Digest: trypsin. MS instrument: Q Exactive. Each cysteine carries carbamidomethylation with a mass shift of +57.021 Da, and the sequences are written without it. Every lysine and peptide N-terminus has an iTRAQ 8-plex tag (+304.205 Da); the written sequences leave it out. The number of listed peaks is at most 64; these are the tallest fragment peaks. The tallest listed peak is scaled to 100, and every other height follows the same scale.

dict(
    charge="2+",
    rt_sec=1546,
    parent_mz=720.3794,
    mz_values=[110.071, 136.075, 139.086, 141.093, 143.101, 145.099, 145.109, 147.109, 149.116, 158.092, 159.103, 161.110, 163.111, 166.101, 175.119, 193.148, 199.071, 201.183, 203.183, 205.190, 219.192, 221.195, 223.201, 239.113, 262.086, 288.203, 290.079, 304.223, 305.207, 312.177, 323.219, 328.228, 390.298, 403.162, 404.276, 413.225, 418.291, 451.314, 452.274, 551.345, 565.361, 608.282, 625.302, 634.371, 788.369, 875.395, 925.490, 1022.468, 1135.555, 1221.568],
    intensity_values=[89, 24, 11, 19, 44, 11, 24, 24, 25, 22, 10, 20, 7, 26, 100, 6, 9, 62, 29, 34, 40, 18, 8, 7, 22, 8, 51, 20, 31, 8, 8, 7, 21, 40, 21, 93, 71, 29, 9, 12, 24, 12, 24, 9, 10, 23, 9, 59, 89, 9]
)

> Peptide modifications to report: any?
Negative.

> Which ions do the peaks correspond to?
m/z 175.119: y1 +R
m/z 312.177: y2 +H
m/z 413.225: y3 +T
m/z 625.302: y5 +PD
m/z 788.369: y6 +Y
m/z 875.395: y7 +S
m/z 1022.468: y8 +F
m/z 418.291: b1 +L
m/z 565.361: b2 +F
m/z 158.092: y1-NH3
m/z 608.282: y5-NH3
m/z 390.298: a1
m/z 239.113: TH internal
m/z 110.071: Imm-H
m/z 136.075: Imm-Y

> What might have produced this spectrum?
LFSYPDTHR (0.99)

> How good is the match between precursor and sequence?
From the calculated m/z, 720.3829, an error of -4.8 ppm follows.